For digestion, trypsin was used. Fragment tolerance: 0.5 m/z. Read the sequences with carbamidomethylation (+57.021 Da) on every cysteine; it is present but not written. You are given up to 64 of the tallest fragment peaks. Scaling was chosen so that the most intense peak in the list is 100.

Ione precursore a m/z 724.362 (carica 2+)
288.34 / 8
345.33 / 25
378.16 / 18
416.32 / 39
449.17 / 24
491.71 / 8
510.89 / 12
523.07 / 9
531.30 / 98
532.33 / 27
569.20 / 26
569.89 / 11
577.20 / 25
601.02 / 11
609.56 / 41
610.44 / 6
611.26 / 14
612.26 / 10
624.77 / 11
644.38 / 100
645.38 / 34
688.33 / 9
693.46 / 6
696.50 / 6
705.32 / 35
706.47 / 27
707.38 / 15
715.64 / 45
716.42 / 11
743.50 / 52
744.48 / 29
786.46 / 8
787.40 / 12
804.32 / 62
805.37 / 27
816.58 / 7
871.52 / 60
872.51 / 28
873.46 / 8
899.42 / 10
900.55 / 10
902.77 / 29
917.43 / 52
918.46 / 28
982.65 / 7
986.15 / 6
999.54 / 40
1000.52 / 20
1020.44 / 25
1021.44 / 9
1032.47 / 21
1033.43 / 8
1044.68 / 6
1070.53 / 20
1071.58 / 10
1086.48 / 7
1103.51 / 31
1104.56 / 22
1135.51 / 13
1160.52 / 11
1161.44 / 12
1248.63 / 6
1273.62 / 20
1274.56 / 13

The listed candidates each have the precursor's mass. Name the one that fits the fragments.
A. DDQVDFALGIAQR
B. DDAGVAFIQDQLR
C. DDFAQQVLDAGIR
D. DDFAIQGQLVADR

Result: C, DDFAQQVLDAGIR.

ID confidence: confident
Marked peaks: 288.34: y2+ | 345.33: y3+ | 378.16: b3+ | 416.32: y4+ | 449.17: b4+ | 531.30: y5+ | 532.33: y5+ iso1 | 577.20: b5+ | 609.56: y11++ | 644.38: y6+ | 645.38: y6+ iso1 | 688.33: b6-NH3+ | 705.32: b6+ | 715.64: parent-H2O++ | 743.50: y7+ | 744.48: y7+ iso1 | 786.46: b7-H2O+ | 787.40: b7-NH3+ | 804.32: b7+ | 805.37: b7+ iso1 | 871.52: y8+ | 872.51: y8+ iso1 | 899.42: b8-H2O+ | 917.43: b8+ | 918.46: b8+ iso1 | 982.65: y9-NH3+ | 999.54: y9+ | 1000.52: y9+ iso1 | 1032.47: b9+ | 1033.43: b9+ iso1 | 1070.53: y10+ | 1071.58: y10+ iso1 | 1086.48: b10-NH3+ | 1103.51: b10+ | 1104.56: b10+ iso1 | 1160.52: b11+ | 1273.62: b12+ | 1274.56: b12+ iso1